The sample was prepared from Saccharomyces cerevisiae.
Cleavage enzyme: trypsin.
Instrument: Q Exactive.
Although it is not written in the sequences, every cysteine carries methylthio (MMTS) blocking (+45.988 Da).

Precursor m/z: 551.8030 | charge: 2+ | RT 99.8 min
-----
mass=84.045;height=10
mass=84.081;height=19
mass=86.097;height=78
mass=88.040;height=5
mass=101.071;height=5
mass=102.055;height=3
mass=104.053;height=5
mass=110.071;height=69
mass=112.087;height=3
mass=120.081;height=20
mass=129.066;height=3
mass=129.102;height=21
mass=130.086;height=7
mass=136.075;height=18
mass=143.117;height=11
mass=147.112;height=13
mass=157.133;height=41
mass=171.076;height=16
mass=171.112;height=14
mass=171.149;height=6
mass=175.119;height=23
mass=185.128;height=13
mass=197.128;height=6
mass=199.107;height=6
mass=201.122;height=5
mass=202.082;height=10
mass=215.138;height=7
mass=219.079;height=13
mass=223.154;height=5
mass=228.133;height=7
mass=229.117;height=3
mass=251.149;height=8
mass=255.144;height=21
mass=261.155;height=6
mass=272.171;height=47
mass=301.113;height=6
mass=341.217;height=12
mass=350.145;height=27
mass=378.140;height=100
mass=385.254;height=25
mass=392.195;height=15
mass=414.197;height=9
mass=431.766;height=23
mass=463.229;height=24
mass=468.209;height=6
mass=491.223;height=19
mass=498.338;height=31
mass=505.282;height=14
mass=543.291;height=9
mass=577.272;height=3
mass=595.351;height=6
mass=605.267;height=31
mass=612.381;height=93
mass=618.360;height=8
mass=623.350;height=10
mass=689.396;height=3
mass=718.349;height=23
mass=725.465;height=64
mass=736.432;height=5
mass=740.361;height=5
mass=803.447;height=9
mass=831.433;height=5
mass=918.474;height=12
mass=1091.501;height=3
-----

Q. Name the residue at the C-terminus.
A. R, arginine.

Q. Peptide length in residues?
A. Peptide length = 9 residues.

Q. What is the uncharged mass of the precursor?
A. By the relation M = (m/z − 1.00728) × 2, M is 1101.591 Da.

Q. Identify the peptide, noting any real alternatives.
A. [Gln->pyro-Glu]-QEHLNLLPR (confident)

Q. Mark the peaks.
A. 378.140 [b3], 612.381 [y5], 86.097 [Imm-L/I], 110.071 [Imm-H], 725.465 [y6], 272.171 [y2], 605.267 [b5], 498.338 [y4], 350.145 [a3], 385.254 [y3], 463.229 [a4], 718.349 [b6], 431.766 [y7^2+], 175.119 [y1], 255.144 [y2-NH3], 491.223 [b4], 341.217 [internal LNL], 84.045 [a1], 543.291 [p-NH3^2+], 251.149 [internal HL], 228.133 [internal LN], 595.351 [y5-NH3], 831.433 [b7], 223.154 [internal HL-CO], 101.071 [Imm-Q], 112.087 [Imm-R-NH3], 102.055 [Imm-E], 577.272 [a5]

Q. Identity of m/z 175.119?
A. m/z 175.119 = y1; the last residue (R), charge 1+.

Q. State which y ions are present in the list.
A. y1, y2, y3, y4, y5, y6 and y7.